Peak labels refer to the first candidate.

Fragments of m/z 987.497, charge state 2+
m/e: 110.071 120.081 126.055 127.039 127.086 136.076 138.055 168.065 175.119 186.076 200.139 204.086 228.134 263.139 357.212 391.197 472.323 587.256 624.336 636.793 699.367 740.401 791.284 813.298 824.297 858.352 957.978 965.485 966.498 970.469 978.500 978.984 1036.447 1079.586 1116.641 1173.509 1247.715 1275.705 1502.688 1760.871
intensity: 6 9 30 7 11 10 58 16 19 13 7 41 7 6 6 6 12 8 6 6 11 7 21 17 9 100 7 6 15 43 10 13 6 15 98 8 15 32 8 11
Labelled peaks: y1 175.119, y4 472.323, y10 1116.641, y16 1760.871, b7 858.352, b10 1173.509, b10^2 587.256, b11^2 636.793, parent-18^2 978.500, parent-17^2 978.984, Imm-F 120.081
ID: (cam)-RPSANC(cam)DPFAVTEALIR [0.35]

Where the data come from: Sample: Bos taurus. The sample: material: rod outer segment membranes. Digest: trypsin. MS instrument: Orbitrap Exploris 480 | fragmentation: HCD.